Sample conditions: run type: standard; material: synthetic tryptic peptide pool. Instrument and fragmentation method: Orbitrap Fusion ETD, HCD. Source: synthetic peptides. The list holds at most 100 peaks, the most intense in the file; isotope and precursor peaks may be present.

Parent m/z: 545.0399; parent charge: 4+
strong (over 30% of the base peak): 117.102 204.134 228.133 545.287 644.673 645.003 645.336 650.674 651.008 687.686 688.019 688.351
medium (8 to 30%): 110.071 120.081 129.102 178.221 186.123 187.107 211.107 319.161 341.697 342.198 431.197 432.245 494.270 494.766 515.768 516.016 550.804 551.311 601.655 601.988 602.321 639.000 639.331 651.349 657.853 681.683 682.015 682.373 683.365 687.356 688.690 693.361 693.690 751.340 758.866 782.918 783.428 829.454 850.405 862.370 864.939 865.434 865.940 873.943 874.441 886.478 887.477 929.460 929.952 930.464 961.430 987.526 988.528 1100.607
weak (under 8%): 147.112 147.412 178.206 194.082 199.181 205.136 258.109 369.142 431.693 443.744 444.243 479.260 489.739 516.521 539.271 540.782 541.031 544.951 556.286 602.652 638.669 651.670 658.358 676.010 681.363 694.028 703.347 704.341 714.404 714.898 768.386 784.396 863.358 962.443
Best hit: VQEQQHLDVLTGFHLLDGK
Estimated confidence: firm, 99%
Mods: none; Monoisotopic mass: 2176.1277 Da; Mass error: +1.3 ppm; Share of listed intensity explained: 46%; Residues the ladder does not order: E3-Q5, H14-L15
Fragment assignments: y_1 +K (147.11), y_2 +G (204.13), y_3 +D (319.16), y_4 +L (432.25), y_6^2 +HL (341.70), y_7 +F (829.45), y_8 +G (886.48), y_8^2 (443.74), y_9 +T (987.53), y_9^2 (494.27), y_10 +L (1100.61), y_10^2 (550.80), y_12^2 +DV (657.85), y_13^2 +L (714.40), y_14^2 +H (782.92), y_17^3 +EQQ (650.67), y_18^3 +Q (693.36), b_2 +VQ (228.13), b_8^2 (489.74), b_9^2 +V (539.27), y_1-H2O (129.10), y_2-H2O (186.12), y_2-NH3 (187.11), b_2-NH3 (211.11), b_8-NH3 (961.43), b_15-NH3^2 (864.94), prec-NH3^4 (540.78), int. QE (258.11), int. LLD (342.20), int. HLLD (479.26), imm H (110.07), imm F (120.08), y_2 M+1 (205.14), y_8^2 M+1 (444.24), y_9^2 M+1 (494.77), prec-NH3^4 M+1 (541.03), y_10^2 M+1 (551.31), y_17^3 M+1 (651.01), y_17^3 M+2 (651.35), y_12^2 M+1 (658.36), y_18^3 M+1 (693.69), y_18^3 M+2 (694.03), y_13^2 M+1 (714.90), y_14^2 M+1 (783.43), b_15-NH3^2 M+1 (865.43), b_15-NH3^2 M+2 (865.94), y_8 M+1 (887.48), b_8-NH3 M+1 (962.44), y_9 M+1 (988.53)